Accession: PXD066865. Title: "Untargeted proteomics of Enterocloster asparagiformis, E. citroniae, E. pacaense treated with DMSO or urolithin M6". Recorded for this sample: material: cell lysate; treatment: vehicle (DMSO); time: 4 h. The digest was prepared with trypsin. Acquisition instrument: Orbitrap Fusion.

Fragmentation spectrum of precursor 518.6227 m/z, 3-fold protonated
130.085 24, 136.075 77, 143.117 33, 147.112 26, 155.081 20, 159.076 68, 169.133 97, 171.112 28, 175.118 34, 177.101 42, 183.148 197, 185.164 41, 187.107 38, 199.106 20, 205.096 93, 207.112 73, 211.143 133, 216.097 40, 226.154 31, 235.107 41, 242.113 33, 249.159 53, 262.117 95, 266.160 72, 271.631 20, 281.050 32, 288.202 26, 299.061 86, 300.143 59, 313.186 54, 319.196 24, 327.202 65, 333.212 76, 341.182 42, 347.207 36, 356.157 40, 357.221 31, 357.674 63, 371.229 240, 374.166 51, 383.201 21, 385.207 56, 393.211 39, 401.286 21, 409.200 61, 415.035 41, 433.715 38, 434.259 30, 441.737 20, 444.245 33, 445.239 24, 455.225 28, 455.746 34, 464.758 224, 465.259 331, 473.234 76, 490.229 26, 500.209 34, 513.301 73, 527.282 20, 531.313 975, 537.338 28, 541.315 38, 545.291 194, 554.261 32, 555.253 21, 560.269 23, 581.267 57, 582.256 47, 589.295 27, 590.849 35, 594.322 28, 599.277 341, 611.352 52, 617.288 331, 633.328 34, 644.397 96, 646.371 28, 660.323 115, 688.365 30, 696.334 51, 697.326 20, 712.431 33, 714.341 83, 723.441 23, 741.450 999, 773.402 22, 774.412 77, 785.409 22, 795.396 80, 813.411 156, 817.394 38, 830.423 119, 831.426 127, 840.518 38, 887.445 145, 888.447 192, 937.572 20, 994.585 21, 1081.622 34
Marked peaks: 147.112 (y1 +K) | 333.212 (y2 +K[Carboxymethyl]) | 434.259 (y3 +T) | 531.313 (y4 +P) | 266.160 (y4++) | 644.397 (y5 +L) | 741.450 (y6 +P) | 371.229 (y6++) | 840.518 (y7 +V) | 937.572 (y8 +P) | 994.585 (y9 +G) | 1081.622 (y10 +S) | 541.315 (y10++) | 590.849 (y11++ +V) | 159.076 (b2 +TG) | 374.166 (b4 +SQ) | 473.234 (b5 +V) | 560.269 (b6 +S) | 617.288 (b7 +G) | 714.341 (b8 +P) | 813.411 (b9 +V) | 130.085 (y1-NH3) | 513.301 (y4-H2O) | 723.441 (y6-H2O) | 646.371 (y12-NH3++) | 356.157 (b4-H2O) | 455.225 (b5-H2O) | 599.277 (b7-H2O) | 696.334 (b8-H2O) | 795.396 (b9-H2O) | 445.239 (a5) | 589.295 (a7) | 785.409 (a9) | 155.081 (int(GP)) | 171.112 (int(PT-CO)) | 183.148 (int(PL-CO)) | 187.107 (int(VS)) | 199.106 (int(PT)) | 211.143 (int(PL)) | 216.097 (int(SQ)) | 242.113 (int(SGP)) | 341.182 (int(VSGP)) | 385.207 (int(PTK[Carboxymethyl]))
Hits:
- TGSQVSGPVPLPTK[Carboxymethyl]K	more likely than not